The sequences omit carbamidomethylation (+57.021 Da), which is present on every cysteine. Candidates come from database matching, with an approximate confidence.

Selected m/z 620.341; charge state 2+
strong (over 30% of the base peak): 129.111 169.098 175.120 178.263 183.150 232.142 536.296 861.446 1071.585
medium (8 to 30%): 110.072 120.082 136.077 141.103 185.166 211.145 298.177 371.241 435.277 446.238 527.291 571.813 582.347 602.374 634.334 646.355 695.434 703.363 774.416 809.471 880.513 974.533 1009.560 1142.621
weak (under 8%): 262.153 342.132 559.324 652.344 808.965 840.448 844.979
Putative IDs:
1) PAPLSQSIVDGR: 99%
Mods: none
Formula: C53H90N16O18
Theoretical neutral mass: 1238.6619 Da
Bonds covered: 10 of 11
Order not fixed by the main ion series: V9-D10
Ions assigned: 141.103 [a2] | 169.098 [b2] | 175.120 [y1] | 183.150 [int. PL-CO] | 211.145 [int. PL] | 232.142 [y2] | 298.177 [int. PLS] | 446.238 [y4] | 527.291 [y10-H2O^2] | 536.296 [y10^2] | 559.324 [y5] | 571.813 [y11^2] | 646.355 [y6] | 774.416 [y7] | 861.446 [y8] | 974.533 [y9] | 1071.585 [y10] | 1142.621 [y11]

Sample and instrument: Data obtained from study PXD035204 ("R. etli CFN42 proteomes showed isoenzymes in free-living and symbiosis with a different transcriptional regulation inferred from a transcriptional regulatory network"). The biological material was derived from Rhizobium etli CFN 42. Conditions of this sample: strain: CFN42; material: bacteroids from root nodules; setting: symbiosis with Phaseolus vulgaris; time: 18 days post-inoculation. Digestion: trypsin. Acquisition details: instrument LTQ, fragmentation HCD.